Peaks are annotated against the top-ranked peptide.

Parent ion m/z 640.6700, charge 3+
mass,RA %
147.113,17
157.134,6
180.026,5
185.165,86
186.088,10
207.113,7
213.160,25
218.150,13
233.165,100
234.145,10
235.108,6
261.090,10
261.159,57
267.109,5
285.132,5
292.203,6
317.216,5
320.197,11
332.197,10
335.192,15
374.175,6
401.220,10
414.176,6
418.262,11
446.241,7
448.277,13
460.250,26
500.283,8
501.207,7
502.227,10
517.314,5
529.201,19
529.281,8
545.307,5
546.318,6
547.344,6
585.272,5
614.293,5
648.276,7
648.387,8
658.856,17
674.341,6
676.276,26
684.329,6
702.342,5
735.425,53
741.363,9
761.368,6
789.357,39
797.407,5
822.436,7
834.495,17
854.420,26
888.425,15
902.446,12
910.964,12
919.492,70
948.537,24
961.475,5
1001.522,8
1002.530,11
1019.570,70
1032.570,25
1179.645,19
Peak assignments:
* 147.113 = y1
* 185.165 = a2
* 213.160 = b2
* 218.150 = y2
* 317.216 = y3
* 374.175 = int(LPM[Dioxidation])
* 414.176 = int(FEH)
* 418.262 = y4
* 460.250 = y8 2+
* 529.201 = int(DFEH)
* 546.318 = y5
* 658.856 = y11 2+
* 741.363 = b6
* 822.436 = y7
* 854.420 = y14 2+
* 888.425 = b7
* 902.446 = y15-NH3 2+
* 910.964 = y15 2+
* 919.492 = y8
* 1032.570 = y9
* 1179.645 = y10
Putative peptide: VLDFEHFLPM[Dioxidation]LQTVAK
Match confidence: 90%
Formula: C89H138N20O25S
Calculated monoisotopic mass: 1918.9863 Da
Precursor error: +1.0 ppm
From protein: Myosin light polypeptide 6 (MYL6, P60661)
Location: 64-79
Protein's organism: Bos taurus
Order taken from the database: D3-E5, M10-L11

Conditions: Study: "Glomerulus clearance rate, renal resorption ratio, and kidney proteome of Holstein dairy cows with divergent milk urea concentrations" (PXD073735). Source organism: Bos taurus. Sample conditions: strain: German Holstein; material: kidney cortex and medulla; medium: total mixed ration, 15% crude protein. The peptides come from proteins digested with trypsin. Spectra were acquired on Q Exactive HF.